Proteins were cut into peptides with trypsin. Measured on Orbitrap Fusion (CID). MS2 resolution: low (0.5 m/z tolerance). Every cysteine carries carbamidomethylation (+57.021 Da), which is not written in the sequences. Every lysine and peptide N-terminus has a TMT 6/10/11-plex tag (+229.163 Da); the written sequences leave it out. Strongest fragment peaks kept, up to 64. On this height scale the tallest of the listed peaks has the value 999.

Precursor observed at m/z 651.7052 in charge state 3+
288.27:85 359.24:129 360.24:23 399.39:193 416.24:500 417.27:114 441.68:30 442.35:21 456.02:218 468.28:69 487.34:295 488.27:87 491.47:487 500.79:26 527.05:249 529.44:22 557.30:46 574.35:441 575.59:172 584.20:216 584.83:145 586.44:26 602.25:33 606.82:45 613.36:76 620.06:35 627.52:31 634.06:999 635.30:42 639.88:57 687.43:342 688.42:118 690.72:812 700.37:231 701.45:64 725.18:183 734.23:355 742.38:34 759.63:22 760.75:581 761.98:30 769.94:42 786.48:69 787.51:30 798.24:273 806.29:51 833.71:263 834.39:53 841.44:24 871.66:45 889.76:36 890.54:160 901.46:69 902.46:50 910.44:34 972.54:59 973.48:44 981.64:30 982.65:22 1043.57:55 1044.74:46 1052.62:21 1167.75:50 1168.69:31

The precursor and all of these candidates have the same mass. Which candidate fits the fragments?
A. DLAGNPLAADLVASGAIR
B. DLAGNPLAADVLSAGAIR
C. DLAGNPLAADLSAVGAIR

B, i.e. DLAGNPLAADVLSAGAIR. b and y ions matched in the spectrum: 16 for A, 18 for B and 15 for C.

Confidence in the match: high, 99%
Peak assignments: y2 at 288.27, y3 at 359.24, y3 iso1 at 360.24, b6^2 or y4-NH3 at 399.39, y4 at 416.24, y4 iso1 at 417.27, b7^2 at 456.02, y5 at 487.34, y5 iso1 at 488.27, b8^2 at 491.47, b9^2 at 527.05, b3 at 529.44, y6-NH3 at 557.30, y6 at 574.35, b10^2 at 584.20, b4 at 586.44, y13^2 at 627.52, b11^2 at 634.06, y7 at 687.43, y7 iso1 at 688.42, b12^2 at 690.72, b5 at 700.37, b5 iso1 at 701.45, b13-H2O^2 at 725.18, b13^2 at 734.23, b14-H2O^2 at 760.75, y8 at 786.48, y8 iso1 at 787.51, b15^2 at 798.24, b16^2 at 833.71, y9 at 901.46, y9 iso1 at 902.46, b7 at 910.44, y10 at 972.54, y10 iso1 at 973.48, b8 at 981.64, b8 iso1 at 982.65, y11 at 1043.57, y11 iso1 at 1044.74, b9 at 1052.62, b10 at 1167.75, b10 iso1 at 1168.69